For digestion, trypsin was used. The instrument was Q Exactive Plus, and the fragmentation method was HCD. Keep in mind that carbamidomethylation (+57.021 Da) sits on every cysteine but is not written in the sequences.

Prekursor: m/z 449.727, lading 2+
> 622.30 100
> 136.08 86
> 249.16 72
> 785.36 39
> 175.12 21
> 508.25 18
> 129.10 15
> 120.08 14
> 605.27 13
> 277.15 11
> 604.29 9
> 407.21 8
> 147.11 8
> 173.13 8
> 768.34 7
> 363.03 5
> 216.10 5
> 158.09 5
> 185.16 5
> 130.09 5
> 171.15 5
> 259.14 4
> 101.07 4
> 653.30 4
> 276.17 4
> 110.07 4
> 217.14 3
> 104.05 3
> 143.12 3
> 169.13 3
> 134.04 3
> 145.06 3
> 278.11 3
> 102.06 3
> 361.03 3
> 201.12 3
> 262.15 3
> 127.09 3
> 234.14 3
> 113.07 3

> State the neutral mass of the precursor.
Computed: 897.439 Da. Method: (m/z − 1.00728) × 2.

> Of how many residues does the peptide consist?
7 residues in total.

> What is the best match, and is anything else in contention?
1. LYNTMTR (confident)

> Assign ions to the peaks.
imm M: 104.05
imm Y: 136.08
y1-17: 158.09
y1: 175.12
NT internal: 216.10
a2: 249.16
y2: 276.17
b2: 277.15
YN internal: 278.11
y3: 407.21
y4: 508.25
y5-18: 604.29
b5-18: 605.27
y5: 622.30
y6-17: 768.34
y6: 785.36

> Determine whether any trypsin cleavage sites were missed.
The peptide contains none.

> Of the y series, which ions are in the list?
y1, y2, y3, y4, y5 and y6.

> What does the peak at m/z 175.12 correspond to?
m/z 175.12 is labelled y1, which refers to the last residue (R), charge 1+.